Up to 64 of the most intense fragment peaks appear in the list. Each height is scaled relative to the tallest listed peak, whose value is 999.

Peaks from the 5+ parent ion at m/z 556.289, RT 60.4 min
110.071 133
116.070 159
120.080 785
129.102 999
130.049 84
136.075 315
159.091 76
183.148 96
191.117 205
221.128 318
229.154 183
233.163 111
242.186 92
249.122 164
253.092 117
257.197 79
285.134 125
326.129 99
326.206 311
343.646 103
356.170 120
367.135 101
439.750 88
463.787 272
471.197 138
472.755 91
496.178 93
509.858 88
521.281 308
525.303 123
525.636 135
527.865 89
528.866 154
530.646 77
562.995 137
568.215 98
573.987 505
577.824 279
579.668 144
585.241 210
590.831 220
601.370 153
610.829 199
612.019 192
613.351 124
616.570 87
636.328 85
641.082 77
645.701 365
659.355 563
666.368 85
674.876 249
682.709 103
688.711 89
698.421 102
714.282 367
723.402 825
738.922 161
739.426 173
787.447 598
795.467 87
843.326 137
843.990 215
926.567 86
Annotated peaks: {"116.07": "y(1)", "439.75": "y(7)²⁺", "521.28": "y(8)²⁺", "577.82": "y(9)²⁺", "659.36": "y(10)²⁺", "723.40": "y(11)²⁺", "787.45": "y(12)²⁺", "525.30": "y(12)³⁺", "843.99": "y(13)²⁺", "563.00": "y(13)³⁺", "612.02": "y(14)³⁺", "645.70": "y(15)³⁺", "688.71": "y(16)³⁺", "356.17": "b(3)", "471.20": "b(4)", "585.24": "b(5)", "714.28": "b(6)", "843.33": "b(7)", "568.22": "b(5)-NH3", "191.12": "a(2)", "221.13": "internal TF-CO", "242.19": "internal LK", "249.12": "internal TF", "253.09": "internal HD", "257.20": "internal KK", "285.13": "internal FH", "367.14": "internal HDN", "496.18": "internal HDNE", "110.07": "imm H", "120.08": "imm F", "136.08": "imm Y", "525.64": "y(12)³⁺ iso1"}
Likeliest peptide: AFHDNEETFLKKYLYEIARRHP, probability 99%
Calculated monoisotopic mass: 2776.4085 Da
Intensity explained: 58%
Backbone bonds with an ion: 14 of 21
From protein: Albumin (ALB, P02768)
Residues: 150-171
Residues whose order the peaks leave open: A1-H3, E16-H21

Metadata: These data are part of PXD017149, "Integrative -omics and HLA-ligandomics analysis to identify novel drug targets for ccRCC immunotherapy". Sample from Homo sapiens. Sample conditions: material: tumor tissue; clinical group: clear cell renal cell carcinoma; extract: HLA class II peptides (Tü39 and L243 immunoprecipitation). Digestion: none; peptides measured without protease treatment. Instrument and fragmentation method: LTQ Orbitrap, HCD.